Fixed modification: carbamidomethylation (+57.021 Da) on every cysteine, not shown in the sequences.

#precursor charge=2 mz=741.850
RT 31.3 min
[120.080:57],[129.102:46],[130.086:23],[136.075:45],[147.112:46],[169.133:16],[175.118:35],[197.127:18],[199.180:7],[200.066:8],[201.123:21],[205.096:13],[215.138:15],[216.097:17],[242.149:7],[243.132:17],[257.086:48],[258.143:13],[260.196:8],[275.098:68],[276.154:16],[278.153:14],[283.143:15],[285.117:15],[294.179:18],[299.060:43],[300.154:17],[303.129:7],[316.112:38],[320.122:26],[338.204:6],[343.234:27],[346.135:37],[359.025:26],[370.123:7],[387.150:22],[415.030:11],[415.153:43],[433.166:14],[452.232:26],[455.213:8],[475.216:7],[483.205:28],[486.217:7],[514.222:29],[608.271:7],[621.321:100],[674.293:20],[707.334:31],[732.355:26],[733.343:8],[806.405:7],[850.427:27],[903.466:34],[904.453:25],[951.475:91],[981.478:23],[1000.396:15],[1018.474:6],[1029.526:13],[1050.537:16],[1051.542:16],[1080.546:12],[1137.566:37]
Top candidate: [Carbamyl]-SSGASVTTQPTEFK, 99%
Monoisotopic mass: 1481.6998 Da | From protein: Polymerase delta-interacting protein 3 (POLDIP3, Q9BY77) | Protein positions: 405-418 | Organism: Homo sapiens | Neutral mass: 1481.685 Da
Peak identities: Imm-F at 120.080; y(1)-H2O at 129.102; y(1)-NH3 at 130.086; y(1) at 147.112; b(2)-H2O at 200.066; internal VT at 201.123; internal SGA at 216.097; b(3)-H2O at 257.086; internal ASV at 258.143; b(3) at 275.098; y(2) at 294.179; internal SGAS at 303.129; b(4) at 346.135; b(5)-H2O at 415.153; b(5) at 433.166; internal PTEF at 475.216; b(6)-H2O at 514.222; y(5) at 621.321; y(6)-NH3 at 732.355; prec-NH3++ at 733.343; y(7) at 850.427; y(8) at 951.475; y(9) at 1050.537; y(9) iso1 at 1051.542; y(10) at 1137.566

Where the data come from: Organism: Homo sapiens. Recorded for this sample: run type: fraction series; strain: HEK293; material: cells; dose: 1 mg peptide; fraction: 01. The peptides result from digestion with trypsin. Note that fragmentation was by HCD.